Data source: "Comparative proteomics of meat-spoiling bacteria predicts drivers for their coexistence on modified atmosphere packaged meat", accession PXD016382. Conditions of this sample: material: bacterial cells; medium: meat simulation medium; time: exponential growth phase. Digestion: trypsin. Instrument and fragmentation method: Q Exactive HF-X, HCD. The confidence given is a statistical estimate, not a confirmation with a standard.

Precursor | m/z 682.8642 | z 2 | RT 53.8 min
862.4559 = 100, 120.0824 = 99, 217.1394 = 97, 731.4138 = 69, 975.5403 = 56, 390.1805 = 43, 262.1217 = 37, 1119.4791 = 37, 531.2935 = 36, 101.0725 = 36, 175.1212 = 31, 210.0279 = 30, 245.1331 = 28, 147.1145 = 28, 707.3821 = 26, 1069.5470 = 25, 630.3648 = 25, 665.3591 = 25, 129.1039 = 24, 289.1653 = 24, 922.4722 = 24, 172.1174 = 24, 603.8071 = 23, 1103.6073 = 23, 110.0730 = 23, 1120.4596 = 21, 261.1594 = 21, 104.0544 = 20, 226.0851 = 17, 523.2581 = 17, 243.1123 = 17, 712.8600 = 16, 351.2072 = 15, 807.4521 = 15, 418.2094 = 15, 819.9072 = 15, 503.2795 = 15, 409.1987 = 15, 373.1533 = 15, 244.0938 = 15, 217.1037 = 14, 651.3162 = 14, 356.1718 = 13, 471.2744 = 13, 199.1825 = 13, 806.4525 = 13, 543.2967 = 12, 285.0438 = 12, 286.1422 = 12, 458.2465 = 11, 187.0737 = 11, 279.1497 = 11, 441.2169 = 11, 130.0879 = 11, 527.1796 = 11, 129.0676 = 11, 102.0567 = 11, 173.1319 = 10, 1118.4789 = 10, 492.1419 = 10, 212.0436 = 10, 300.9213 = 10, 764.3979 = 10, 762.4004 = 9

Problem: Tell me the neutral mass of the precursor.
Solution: The value is 1363.714 Da, the product of (m/z − 1.00728) and 2.

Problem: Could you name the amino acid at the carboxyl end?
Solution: Arginine, i.e. R.

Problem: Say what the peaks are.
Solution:
  175.1212 y1 +R
  289.1653 y2 +N
  418.2094 y3 +E
  531.2935 y4 +L
  630.3648 y5 +V
  731.4138 y6 +T
  862.4559 y7 +M
  975.5403 y8 +L
  1103.6073 y9 +Q
  262.1217 b2 +FN
  390.1805 b3 +Q
  543.2967 y9-H2O++
  373.1533 b3-NH3
  101.0725 Imm-Q
  102.0567 Imm-E
  104.0544 Imm-M
  120.0824 Imm-F

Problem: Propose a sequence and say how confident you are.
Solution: FNQLMTVLENR
Estimated probability: 0.99
Runners-up: nothing close

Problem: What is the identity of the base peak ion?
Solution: For m/z 862.4559, the assignment is y7: the last 7 residues (MTVLENR), charge 1+.

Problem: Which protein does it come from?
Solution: [Citrate [pro-3S]-lyase] ligase (citC, A0AB35G041, Leuconostoc gelidum), residues 79 to 89; the same sequence is also encoded elsewhere (other genes: 1).

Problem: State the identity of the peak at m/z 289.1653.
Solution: m/z 289.1653 is labelled y2, which refers to the last 2 residues (NR), charge 1+.